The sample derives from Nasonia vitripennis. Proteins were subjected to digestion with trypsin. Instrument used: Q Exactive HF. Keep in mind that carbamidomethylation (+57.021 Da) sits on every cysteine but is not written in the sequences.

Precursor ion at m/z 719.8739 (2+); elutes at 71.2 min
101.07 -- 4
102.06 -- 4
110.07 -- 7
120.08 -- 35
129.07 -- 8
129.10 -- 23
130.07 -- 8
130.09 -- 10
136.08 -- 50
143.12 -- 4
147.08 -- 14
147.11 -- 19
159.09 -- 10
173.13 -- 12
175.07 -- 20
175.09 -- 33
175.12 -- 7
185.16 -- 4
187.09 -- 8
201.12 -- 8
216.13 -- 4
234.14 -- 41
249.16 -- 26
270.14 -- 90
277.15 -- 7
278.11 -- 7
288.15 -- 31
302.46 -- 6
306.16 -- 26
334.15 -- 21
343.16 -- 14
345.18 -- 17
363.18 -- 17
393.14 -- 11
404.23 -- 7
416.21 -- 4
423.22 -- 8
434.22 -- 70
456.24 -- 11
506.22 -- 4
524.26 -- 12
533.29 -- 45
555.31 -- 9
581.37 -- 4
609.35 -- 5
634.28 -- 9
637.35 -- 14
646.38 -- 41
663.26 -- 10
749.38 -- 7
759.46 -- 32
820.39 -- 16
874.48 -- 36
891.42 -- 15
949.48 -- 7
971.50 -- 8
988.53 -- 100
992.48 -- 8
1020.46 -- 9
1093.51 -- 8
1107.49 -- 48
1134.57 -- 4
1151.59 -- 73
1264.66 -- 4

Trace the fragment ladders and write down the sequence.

Precursor record: m/z 719.8739 | charge 2+ | neutral mass 1437.733 Da.

Reading the y ions from the C-terminus, with water plus a proton (19.018) as the start:
y1 147.11: +128.09 = K
y2 234.14: +87.03 = S
y3 363.18: +129.04 = E
y4 434.22: +71.04 = A
y5 533.29: +99.07 = V
y6 646.38: +113.09 = L/I
y7 759.46: +113.08 = L/I
y8 874.48: +115.02 = D
y9 988.53: +114.05 = N
y10 1151.59: +163.06 = Y
Gap from the last y ion to MH+: 287.15 = a gap (could be M + R, in either order)

b series read N-terminus first; origin at a proton (1.007):
b2 175.07: +174.06 = possibly S + S
b3 288.15: +113.08 = L/I

These steps get as far as {174.06}LYNDLLVAESK, leaving the gaps open. Mass does not tell L from I, so L stands for either.

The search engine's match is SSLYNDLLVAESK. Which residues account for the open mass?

SS weighs 174.064, for the gap of 174.06.
Peptide mass: 1437.735 Da (calculated).

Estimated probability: 0.99
What each peak is:
mz,ion
102.06,imm E
129.10,y1-H2O
130.09,y1-NH3
136.08,imm Y
147.08,a2
147.11,y1
173.13,int SL-CO
175.07,b2
201.12,int SL
216.13,y2-H2O
234.14,y2
249.16,int LY-CO
270.14,b3-H2O
277.15,int LY
278.11,int YN
288.15,b3
343.16,int NDL
345.18,y3-H2O
363.18,y3
393.14,int YND
416.21,y4-H2O
434.22,y4
456.24,int NDLL
506.22,int LYND
533.29,y5
646.38,y6
663.26,b6-NH3
759.46,y7
874.48,y8
971.50,y9-NH3
988.53,y9
1134.57,y10-NH3
1151.59,y10
Further peaks fit a co-eluting peptide: FWSEASVDDWAK [z=2] - b2 334.15, y3 404.23, y5 634.28, y7 820.39, y8 891.42, y9 1020.46, y10 1107.49